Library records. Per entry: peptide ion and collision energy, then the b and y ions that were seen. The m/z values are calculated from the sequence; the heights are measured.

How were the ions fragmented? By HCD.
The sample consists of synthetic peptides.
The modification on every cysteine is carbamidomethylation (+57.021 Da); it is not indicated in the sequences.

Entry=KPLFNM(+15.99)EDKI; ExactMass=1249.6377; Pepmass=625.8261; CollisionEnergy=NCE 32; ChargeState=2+
Ion m/z	RA	annotation
132.1019	125	y1
226.1550	375	b2
260.1969	520	y2
339.2391	333	b3
374.1965	42	b6 2+
375.2238	229	y3
486.3075	250	b4
504.2664	62	y4
560.2788	187	b9 2+
561.7786	625	y9 2+
600.3504	167	b5
651.3018	83	y5
747.3858	125	b6
765.3447	250	y6
876.4284	333	b7
912.4131	500	y7
991.4553	999	b8
1025.4972	416	y8
1119.5503	104	b9
1122.5499	916	y9

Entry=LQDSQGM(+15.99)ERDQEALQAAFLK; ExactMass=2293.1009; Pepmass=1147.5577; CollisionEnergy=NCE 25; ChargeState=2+
Ion m/z	RA	annotation
944.4287	250	b17 2+
969.4729	999	y17 2+
1017.9629	250	b18 2+
1074.5049	250	b19 2+

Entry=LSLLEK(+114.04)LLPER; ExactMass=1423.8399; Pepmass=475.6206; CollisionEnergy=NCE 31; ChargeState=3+
Ion m/z	RA	annotation
175.1190	150	y1
201.1234	120	b2
314.2074	70	b3
401.2143	999	y3
435.2638	50	y6 2+
499.7851	40	y7 2+
514.2984	260	y4
556.3341	90	b5
627.3824	200	y5
798.4720	80	b6
869.5203	70	y6
911.5560	120	b7
998.5629	70	y7

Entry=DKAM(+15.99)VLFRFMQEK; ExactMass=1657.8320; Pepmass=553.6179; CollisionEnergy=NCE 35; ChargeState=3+
Ion m/z	RA	annotation
147.1128	642	y1
244.1292	328	b2
276.1554	214	y2
315.1663	200	b3
404.2140	86	y3
419.7156	14	y6 2+
462.2017	57	b4
489.2655	57	b8 2+
493.2498	100	y7 2+
535.2545	100	y4
549.7919	243	y8 2+
561.2701	86	b5
562.7997	57	b9 2+
599.3260	300	y9 2+
628.3199	100	b10 2+
672.8438	314	y10 2+
674.3542	29	b6
682.3229	143	y5
692.3492	100	b11 2+
708.3623	999	y11 2+
756.8705	57	b12 2+
772.4098	29	y12 2+
838.4240	86	y6
977.5237	29	b8
985.4924	185	y7
1098.5764	157	y8
1197.6449	100	y9

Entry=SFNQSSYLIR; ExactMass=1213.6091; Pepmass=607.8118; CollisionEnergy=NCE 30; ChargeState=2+
Ion m/z	RA	annotation
175.1190	180	y1
235.1077	300	b2
288.2030	120	y2
349.1506	100	b3
401.2871	140	y3
477.2092	40	b4
490.7616	20	y8 2+
564.3504	160	y4
651.3824	430	y5
738.4145	999	y6
866.4730	500	y7
980.5160	699	y8

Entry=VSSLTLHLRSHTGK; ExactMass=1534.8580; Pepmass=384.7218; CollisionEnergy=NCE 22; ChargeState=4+
Ion m/z	RA	annotation
147.1128	20	y1
187.1077	100	b2
204.1343	20	y2
305.1819	30	y3
312.5105	20	y8 3+
383.8878	50	y10 3+
399.7327	50	y7 2+
421.5825	170	y11 3+
444.9176	100	b12 3+
450.5931	420	y12 3+
468.2621	220	y8 2+
479.6038	859	y13 3+
524.8041	200	y9 2+
529.2729	20	y5
575.3280	999	y10 2+
631.8701	629	y11 2+
666.8727	30	b12 2+
675.3860	150	y12 2+
798.4581	10	y7

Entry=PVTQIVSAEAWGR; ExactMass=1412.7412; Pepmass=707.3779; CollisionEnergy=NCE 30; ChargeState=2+
Ion m/z	RA	annotation
175.1190	50	y1
197.1284	360	b2
232.1404	60	y2
298.1761	190	b3
418.2197	50	y3
426.2347	330	b4
489.2568	100	y4
539.3188	270	b5
609.3173	40	y11 2+
618.2994	80	y5
638.3872	80	b6
689.3365	190	y6
725.4192	20	b7
776.3686	619	y7
875.4370	999	y8
988.5211	509	y9
1116.5796	240	y10
1217.6273	589	y11
1316.6957	40	y12

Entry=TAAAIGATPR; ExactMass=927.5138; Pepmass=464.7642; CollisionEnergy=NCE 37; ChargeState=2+
Ion m/z	RA	annotation
173.0921	759	b2
175.1190	60	y1
244.1292	669	b3
272.1717	120	y2
307.6847	20	y6 2+
315.1663	200	b4
343.2032	10	y7 2+
373.2194	50	y3
444.2565	90	y4
485.2718	10	b6
501.2780	999	y5
614.3621	400	y6
685.3992	280	y7
756.4363	350	y8
827.4734	20	y9

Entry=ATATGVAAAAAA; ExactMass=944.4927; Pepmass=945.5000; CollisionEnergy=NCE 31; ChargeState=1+
Ion m/z	RA	annotation
173.0921	108	b2
232.1292	67	y3
244.1292	135	b3
345.1768	162	b4
374.2034	95	y5
402.1983	162	b5
501.2667	567	b6
544.3090	270	y7
572.3038	770	b7
643.3409	999	b8
714.3781	904	b9
785.4152	351	b10

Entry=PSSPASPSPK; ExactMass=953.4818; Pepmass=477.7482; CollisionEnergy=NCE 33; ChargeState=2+
Ion m/z	RA	annotation
147.1128	180	y1
185.0921	390	b2
244.1656	340	y2
258.1448	30	y5 2+
272.1241	180	b3
331.1976	60	y3
342.1898	220	y7 2+
369.1768	30	b4
385.7058	50	y8 2+
428.2504	370	y4
440.2140	100	b5
515.2824	290	y5
527.2460	100	b6
586.3195	210	y6
683.3723	999	y7
711.3308	30	b8
770.4043	699	y8
857.4363	869	y9

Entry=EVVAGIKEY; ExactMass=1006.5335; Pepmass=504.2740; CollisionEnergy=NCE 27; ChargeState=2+
Ion m/z	RA	annotation
182.0812	260	y1
229.1183	999	b2
311.1237	30	y2
328.1867	260	b3
340.6843	90	y6 2+
390.2185	240	y7 2+
399.2238	60	b4
439.2187	589	y3
456.2453	30	b5
552.3028	120	y4
569.3293	20	b6
609.3243	819	y5
680.3614	959	y6
779.4298	619	y7
826.4669	40	b8
878.4982	10	y8

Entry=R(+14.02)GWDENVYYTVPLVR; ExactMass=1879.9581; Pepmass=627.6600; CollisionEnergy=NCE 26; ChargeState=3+
Ion m/z	RA	annotation
175.1190	40	y1
242.6657	110	y4 2+
274.1874	10	y2
292.2000	30	y5 2+
329.6508	30	b5 2+
386.6723	90	b6 2+
387.2714	10	y3
414.2248	10	b3
424.2554	50	y7 2+
436.2065	180	b7 2+
484.3242	999	y4
505.7871	20	y8 2+
517.7382	110	b8 2+
529.2518	80	b4
583.3926	240	y5
599.2698	40	b9 2+
649.7936	70	b10 2+
658.2944	90	b5
684.4403	709	y6
772.3373	719	b6
847.5036	789	y7
871.4057	959	b7
1010.5670	410	y8
1034.4690	400	b8
1197.5323	40	b9
1298.5801	30	b10
1397.6484	20	b11

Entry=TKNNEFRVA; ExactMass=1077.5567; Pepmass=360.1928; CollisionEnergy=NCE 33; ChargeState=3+
Ion m/z	RA	annotation
189.1234	60	y2
230.1499	110	b2
311.1714	30	y5 2+
344.1928	150	b3
345.2245	539	y3
368.1928	400	y6 2+
458.2358	100	b4
489.2618	50	y8 2+
492.2929	999	y4
621.3355	120	y5
735.3784	290	y6
849.4213	110	y7

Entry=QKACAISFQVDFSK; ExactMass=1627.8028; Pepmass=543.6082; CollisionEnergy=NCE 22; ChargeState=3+
Ion m/z	RA	annotation
147.1128	70	y1
234.1448	80	y2
257.1608	20	b2
280.1365	110	b5 2+
298.1579	30	y5 2+
336.6785	320	b6 2+
362.1872	170	y6 2+
380.1945	180	b7 2+
381.2133	120	y3
435.7214	370	y7 2+
453.7287	60	b8 2+
479.2375	300	y8 2+
488.2286	30	b4
496.2402	310	y4
517.7581	180	b9 2+
559.2657	360	b5
567.2922	40	b10 2+
595.3086	689	y5
624.8057	40	b11 2+
672.3497	210	b6
723.3672	659	y6
750.8794	130	y13 2+
759.3818	170	b7
870.4356	410	y7
906.4502	50	b8
957.4677	999	y8
1034.5088	40	b9
1070.5516	40	y9